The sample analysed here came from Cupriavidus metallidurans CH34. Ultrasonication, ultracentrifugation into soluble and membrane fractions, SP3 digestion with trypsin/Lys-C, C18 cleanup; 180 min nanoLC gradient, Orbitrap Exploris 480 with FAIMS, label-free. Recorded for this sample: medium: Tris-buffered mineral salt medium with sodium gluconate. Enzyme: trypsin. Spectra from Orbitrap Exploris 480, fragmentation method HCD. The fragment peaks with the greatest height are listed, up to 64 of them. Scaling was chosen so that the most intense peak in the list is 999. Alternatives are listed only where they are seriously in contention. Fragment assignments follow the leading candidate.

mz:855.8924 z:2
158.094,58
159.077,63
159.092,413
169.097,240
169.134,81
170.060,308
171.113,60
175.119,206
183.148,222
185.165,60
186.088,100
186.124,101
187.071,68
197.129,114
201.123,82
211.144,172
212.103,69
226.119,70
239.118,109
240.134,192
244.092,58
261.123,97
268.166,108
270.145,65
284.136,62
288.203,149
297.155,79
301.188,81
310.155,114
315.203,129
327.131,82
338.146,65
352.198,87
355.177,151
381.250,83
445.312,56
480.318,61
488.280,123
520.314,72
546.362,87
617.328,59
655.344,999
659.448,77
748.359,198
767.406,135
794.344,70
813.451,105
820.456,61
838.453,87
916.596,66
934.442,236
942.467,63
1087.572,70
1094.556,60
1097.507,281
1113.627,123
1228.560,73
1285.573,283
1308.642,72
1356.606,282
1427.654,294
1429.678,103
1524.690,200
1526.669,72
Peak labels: y1 +R 175.119; y2 +L 288.203; y4 +AE 488.280; y5 +E 617.328; y6 +M 748.359; y7 +W 934.442; y8 +Y 1097.507; y9 +M 1228.560; y10 +G 1285.573; y11 +A 1356.606; y12 +A 1427.654; y13 +P 1524.690; b2 +WP 284.136; b3 +A 355.177; y1-NH3 158.094; int. PAA 240.134; int. PAAG 297.155; immonium W 159.092
Potential peptides:
- WPAAGMYWMEAELR - 0.99
PTMs: none
Chemical formula: C79H111N19O20S2
Mass error: +0.5 ppm
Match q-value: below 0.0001
Species: Cupriavidus metallidurans
Order taken from the database: A11-E12